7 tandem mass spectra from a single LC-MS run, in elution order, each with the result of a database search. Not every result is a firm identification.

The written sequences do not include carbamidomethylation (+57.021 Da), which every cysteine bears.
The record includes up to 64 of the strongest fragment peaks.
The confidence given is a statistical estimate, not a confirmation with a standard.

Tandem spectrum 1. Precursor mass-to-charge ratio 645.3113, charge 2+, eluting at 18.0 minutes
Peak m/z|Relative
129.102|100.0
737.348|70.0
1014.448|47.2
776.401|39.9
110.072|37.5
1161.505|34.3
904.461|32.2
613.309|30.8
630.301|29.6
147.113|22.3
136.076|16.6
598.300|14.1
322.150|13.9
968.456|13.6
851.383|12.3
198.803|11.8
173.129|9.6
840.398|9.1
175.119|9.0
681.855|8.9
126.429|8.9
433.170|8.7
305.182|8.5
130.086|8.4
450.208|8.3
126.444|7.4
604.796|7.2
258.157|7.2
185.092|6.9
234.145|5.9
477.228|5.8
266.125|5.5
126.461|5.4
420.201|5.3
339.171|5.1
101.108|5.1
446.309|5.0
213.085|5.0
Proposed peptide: unknown

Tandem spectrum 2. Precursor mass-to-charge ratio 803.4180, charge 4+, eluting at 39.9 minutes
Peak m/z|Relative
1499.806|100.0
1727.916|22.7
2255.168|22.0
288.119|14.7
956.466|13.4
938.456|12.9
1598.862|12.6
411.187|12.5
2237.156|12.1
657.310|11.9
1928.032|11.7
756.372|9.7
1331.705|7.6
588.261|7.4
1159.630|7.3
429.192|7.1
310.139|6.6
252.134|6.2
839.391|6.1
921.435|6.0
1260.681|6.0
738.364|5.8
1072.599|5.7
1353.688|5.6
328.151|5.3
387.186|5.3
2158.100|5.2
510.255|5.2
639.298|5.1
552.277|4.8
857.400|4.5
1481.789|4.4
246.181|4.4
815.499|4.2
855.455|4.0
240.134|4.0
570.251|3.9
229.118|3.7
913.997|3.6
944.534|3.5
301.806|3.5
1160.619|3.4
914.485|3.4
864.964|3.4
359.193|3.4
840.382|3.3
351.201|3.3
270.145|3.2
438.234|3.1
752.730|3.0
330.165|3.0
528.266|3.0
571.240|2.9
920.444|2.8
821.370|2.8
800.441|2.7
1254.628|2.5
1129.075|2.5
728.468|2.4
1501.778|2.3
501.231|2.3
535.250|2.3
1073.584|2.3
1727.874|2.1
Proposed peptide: not identified

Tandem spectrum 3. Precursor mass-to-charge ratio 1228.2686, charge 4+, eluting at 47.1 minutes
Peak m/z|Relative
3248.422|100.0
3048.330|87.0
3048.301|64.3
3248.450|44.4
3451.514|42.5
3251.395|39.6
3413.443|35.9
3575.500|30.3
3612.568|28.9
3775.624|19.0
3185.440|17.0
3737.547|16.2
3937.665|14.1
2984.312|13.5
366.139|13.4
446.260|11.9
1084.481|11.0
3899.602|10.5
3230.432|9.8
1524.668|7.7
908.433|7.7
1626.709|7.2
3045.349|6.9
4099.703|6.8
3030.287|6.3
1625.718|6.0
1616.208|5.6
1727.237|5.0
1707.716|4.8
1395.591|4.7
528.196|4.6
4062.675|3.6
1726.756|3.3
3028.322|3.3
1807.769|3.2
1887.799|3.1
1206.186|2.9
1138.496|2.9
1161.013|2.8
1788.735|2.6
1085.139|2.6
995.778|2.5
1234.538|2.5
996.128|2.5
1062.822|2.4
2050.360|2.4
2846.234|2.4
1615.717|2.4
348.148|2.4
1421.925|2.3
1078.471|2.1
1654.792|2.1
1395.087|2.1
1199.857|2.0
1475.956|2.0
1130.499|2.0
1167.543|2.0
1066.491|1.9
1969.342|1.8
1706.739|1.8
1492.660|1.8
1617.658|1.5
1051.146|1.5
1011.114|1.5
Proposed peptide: no peptide assigned

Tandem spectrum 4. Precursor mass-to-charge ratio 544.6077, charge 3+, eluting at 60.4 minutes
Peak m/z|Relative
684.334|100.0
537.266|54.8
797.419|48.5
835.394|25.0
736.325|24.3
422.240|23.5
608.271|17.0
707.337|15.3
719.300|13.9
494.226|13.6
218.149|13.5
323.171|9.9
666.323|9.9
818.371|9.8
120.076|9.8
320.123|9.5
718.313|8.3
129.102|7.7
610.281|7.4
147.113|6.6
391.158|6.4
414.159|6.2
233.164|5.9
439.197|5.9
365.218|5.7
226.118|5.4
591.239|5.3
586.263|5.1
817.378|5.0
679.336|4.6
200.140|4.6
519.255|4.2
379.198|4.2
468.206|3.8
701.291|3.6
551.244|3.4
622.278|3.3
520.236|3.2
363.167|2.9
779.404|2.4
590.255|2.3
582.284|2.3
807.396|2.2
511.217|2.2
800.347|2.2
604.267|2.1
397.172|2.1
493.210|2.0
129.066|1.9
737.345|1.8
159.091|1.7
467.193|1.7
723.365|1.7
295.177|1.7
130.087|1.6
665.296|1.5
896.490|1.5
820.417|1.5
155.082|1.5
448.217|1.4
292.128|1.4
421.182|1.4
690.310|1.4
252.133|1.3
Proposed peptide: DFEREIFEKYGAK (0.40) or something else (0.60)
Explained peaks: 218.149 -> y2, 129.102 -> y1-H2O, 147.113 -> y1, 679.336 -> b10++, 200.140 -> y2-H2O, 130.087 -> y1-NH3
Looks chimeric with: AGPPPSDNVLFNGFAK/3 at m/z 544.28, with 129.066 -> b2, 226.118 -> b3, 323.171 -> b4, 365.218 -> y3, 422.240 -> y4, 736.325 -> b8, 835.394 -> b9

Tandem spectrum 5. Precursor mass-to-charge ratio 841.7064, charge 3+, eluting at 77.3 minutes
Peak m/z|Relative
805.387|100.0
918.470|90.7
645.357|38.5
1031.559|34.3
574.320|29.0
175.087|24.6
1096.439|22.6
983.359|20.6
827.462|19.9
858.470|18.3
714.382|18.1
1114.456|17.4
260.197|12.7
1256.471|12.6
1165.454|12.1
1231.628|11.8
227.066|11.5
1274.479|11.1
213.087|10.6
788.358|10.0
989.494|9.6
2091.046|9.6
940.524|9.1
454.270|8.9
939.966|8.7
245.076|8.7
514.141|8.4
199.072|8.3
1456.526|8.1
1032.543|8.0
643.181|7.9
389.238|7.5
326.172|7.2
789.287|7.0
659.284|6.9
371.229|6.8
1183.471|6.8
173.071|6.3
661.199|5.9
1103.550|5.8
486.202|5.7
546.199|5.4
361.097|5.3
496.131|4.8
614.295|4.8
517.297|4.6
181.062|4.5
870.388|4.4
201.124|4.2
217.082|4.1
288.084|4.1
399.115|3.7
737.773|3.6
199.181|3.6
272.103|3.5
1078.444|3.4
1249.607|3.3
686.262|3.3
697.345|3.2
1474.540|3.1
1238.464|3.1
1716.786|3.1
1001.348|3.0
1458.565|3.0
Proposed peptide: no peptide assigned

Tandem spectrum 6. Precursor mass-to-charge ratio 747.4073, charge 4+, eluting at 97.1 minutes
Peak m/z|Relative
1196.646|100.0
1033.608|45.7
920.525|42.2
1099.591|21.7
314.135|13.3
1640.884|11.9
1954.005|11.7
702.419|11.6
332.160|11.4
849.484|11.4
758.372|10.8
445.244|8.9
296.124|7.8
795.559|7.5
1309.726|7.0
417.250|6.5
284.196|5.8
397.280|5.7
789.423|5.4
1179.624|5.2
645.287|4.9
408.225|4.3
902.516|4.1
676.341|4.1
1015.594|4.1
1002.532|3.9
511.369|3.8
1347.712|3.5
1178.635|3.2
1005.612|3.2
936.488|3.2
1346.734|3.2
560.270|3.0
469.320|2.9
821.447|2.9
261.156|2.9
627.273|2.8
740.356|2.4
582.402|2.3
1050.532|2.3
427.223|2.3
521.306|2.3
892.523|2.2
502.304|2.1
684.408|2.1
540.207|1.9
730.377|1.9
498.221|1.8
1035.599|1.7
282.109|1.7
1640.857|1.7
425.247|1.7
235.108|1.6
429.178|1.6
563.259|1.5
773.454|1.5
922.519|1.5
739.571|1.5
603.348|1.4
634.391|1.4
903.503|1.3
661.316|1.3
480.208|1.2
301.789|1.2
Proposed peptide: not identified

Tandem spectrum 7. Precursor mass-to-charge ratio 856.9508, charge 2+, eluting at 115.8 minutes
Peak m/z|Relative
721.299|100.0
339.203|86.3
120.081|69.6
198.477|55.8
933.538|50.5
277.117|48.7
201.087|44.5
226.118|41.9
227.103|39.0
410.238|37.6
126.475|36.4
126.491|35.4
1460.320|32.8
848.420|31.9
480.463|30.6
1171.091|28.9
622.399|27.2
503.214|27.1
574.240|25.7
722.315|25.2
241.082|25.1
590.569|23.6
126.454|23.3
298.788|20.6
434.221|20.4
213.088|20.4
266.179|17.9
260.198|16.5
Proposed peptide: no reliable match

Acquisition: Sampled organism(s): Sordaria macrospora. Recorded for this sample: strain: R19027 (wild type); genotype: wild type; genome: PRJNA391581; material: mycelium; time: 7 days; medium: BMM liquid medium; method: trypsin digestion, pH 8. The digesting enzyme was trypsin.